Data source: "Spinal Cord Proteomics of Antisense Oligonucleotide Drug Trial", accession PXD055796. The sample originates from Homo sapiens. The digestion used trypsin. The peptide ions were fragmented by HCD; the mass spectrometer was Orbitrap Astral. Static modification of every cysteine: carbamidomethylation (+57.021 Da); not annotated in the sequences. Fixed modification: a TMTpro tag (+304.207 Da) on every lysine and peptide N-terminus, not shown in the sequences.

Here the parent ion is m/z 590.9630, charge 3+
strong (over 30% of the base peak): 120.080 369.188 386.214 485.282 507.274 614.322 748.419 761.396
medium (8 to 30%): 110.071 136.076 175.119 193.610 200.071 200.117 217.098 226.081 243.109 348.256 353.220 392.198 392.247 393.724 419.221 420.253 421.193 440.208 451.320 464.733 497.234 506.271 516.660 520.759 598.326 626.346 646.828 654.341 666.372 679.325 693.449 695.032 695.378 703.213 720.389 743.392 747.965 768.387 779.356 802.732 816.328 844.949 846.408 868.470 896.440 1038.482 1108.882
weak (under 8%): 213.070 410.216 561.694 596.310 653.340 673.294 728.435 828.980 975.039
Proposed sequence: SDFNQNFEVPNR
Match confidence: 99%
Calculated mass: 1769.8658 Da
Mass error: +0.8 ppm
Explained intensity: 49%
Bond coverage: 10 of 11
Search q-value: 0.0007
Source protein: Myeloid cell nuclear differentiation antigen (MNDA, P41218)
Location: 287-298
Protein's organism: Homo sapiens
Observed mass: 1769.867 Da
Order not fixed by the main ion series: P10-N11
Assignments: imm. F (120.08) | y1 (175.12) | y3^2+ (193.61) | internal-NQ (243.11) | y3-NH3 (369.19) | y3 (386.21) | b1 (392.25) | y4 (485.28) | b2 (507.27) | y5-H2O (596.31) | y5 (614.32) | a3 (626.35) | b3 (654.34) | y6-H2O (743.39) | y6 (761.40) | b4 (768.39) | b5 (896.44)